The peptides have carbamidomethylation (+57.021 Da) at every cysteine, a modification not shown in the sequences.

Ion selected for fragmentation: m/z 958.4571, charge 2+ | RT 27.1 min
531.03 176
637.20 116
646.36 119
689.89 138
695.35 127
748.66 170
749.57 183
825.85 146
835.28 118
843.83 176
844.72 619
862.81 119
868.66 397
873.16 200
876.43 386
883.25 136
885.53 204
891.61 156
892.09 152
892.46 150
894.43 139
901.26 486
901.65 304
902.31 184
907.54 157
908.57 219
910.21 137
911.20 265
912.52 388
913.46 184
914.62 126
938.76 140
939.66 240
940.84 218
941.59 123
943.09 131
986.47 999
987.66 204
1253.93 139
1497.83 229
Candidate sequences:
- SGSSTPVNTVPENDGAKQQ	90%
PTMs: none
Chemical formula: C77H126N24O33
Theoretical neutral mass: 1914.8919 Da
Mass error: +4.0 ppm
Share of listed intensity explained: 21%
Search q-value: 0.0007
Marked peaks: 646.36 y6; 986.47 y9 +PEN; 885.53 b18^2+; 912.52 b10-H2O; 987.66 y9 isotope

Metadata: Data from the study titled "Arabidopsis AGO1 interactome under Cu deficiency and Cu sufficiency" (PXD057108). The specimen is from Arabidopsis thaliana. Cleavage enzyme: trypsin. Acquisition details: instrument Orbitrap Fusion, fragmentation CID. Low-resolution MS/MS; allow 0.5 m/z on fragment masses.